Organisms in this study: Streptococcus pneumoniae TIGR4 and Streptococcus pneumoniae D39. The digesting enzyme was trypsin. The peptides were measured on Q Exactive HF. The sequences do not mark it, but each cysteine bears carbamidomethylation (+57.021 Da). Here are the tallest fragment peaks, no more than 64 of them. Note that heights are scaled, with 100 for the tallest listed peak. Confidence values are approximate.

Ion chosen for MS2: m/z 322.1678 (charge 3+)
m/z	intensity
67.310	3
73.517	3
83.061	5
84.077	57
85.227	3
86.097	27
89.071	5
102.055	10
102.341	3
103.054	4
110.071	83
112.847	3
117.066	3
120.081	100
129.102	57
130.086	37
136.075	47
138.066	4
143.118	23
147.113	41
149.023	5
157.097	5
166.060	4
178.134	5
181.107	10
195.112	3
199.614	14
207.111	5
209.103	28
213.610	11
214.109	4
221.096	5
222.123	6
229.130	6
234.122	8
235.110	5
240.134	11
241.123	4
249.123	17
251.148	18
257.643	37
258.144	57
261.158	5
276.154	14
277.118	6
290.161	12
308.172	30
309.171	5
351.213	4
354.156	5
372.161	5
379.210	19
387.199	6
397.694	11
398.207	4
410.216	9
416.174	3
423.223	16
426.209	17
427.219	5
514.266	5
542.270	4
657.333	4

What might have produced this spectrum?
GLHAYFEK [99%]

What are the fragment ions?
120.081 -> immonium F, 110.071 -> immonium H, 129.102 -> y1-H2O, 258.144 -> y2-H2O, 136.075 -> immonium Y, 147.113 -> y1, 130.086 -> y1-NH3, 308.172 -> b3, 209.103 -> HA internal, 86.097 -> immonium L/I, 143.118 -> a2, 379.210 -> b4, 251.148 -> LH internal, 249.123 -> FE-CO internal, 423.223 -> y3, 276.154 -> y2, 290.161 -> b3-H2O, 397.694 -> y6^2, 181.107 -> HA-CO internal, 102.055 -> immonium E, 277.118 -> FE internal, 235.110 -> AY internal, 207.111 -> AY-CO internal, 351.213 -> a4, 657.333 -> y5, 542.270 -> b5

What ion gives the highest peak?
mz=120.081; ion=immonium F; description=the immonium ion of phenylalanine

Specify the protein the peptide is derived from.
Aminopeptidase (pepN, A0A0H2ZN13, Streptococcus pneumoniae), residues 401 to 408.

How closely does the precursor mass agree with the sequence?
m/z calculated: 322.1677. Resulting error: +0.2 ppm.